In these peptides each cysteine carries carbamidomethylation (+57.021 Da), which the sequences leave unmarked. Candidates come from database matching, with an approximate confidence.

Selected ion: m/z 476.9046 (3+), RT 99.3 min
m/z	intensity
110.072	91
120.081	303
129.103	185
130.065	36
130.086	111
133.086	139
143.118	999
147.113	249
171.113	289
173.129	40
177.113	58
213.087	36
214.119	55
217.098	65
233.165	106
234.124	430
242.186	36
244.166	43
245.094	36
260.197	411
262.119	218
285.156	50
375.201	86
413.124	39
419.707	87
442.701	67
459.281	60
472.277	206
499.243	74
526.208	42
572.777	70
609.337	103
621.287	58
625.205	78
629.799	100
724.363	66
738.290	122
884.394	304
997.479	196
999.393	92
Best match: AVNFICDHPDIK
Probability correct: 99%
Not ruled out: nothing close
Modified residues: only the fixed ones; Elemental formula: C63H97N17O19S; Error: +3.7 ppm; Share of listed intensity explained: 84%; Cleavages seen: 9 of 11; Organism: Homo sapiens; Precursor neutral mass: 1427.692 Da
Identified fragments:
ion	m/z
Imm-H	110.072
Imm-F	120.081
y1-18	129.103
y1-17	130.086
a2	143.118
y1	147.113
b2	171.113
int. PD	213.087
int. VN	214.119
int. NF-28	234.124
y2-18	242.186
y2	260.197
int. NF	262.119
b3	285.156
int. NFI	375.201
int. CDH	413.124
y7^2	442.701
y4	472.277
y8^2	499.243
int. ICDH	526.208
y9^2	572.777
y5	609.337
y10-17^2	621.287
y10^2	629.799
y6	724.363
y7	884.394
y8	997.479

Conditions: Sampled organism(s): Homo sapiens. The sample: method: Q Exactive, LC-MS/MS. Dissociation method: HCD.